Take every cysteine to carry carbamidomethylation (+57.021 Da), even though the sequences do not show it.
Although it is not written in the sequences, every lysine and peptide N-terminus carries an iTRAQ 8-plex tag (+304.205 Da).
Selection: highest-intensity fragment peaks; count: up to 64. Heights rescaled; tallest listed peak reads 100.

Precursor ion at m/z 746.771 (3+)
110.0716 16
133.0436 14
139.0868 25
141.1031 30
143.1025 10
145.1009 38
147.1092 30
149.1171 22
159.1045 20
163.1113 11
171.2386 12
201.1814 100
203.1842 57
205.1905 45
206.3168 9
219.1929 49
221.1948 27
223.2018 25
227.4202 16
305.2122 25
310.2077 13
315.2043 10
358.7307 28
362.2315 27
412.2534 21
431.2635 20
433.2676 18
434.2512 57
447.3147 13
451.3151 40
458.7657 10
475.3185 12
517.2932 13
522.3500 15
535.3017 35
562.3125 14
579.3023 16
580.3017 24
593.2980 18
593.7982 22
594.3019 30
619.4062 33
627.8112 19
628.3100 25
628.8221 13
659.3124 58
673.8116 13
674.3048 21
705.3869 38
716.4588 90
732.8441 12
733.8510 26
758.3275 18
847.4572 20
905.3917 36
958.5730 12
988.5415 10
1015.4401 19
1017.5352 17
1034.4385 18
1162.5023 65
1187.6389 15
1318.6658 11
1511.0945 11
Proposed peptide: ETPSKEELPPAK
Reliability: high
Runners-up: none found
Modifications: only the fixed ones | Elemental formula: C79[13C]21H168N23[15N]3O30 | Monoisotopic mass: 2237.3035 Da | Matched intensity: 24% | From protein: Microtubule associated protein 1B (MAP1B, A0A452EI94) | Residues: 604-615 | Protein's organism: Capra hircus | Neutral mass: 2237.291 Da
Annotation: 305.2122 whole tag | 310.2077 y3 2+ | 358.7307 y4 2+ | 434.2512 b1 | 451.3151 y1 | 517.2932 b2-H2O | 522.3500 y2 | 535.3017 b2 | 619.4062 y3 | 705.3869 b7 2+ | 716.4588 y4 | 958.5730 y6

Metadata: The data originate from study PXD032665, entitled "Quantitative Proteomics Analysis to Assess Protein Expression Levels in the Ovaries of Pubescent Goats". The sample material stems from Capra hircus. The sample: strain: Anhui white goat; material: ovary; itraq mix: prepubertal and pubertal ovaries. Digestion protease: trypsin. Instrument: Q Exactive HF.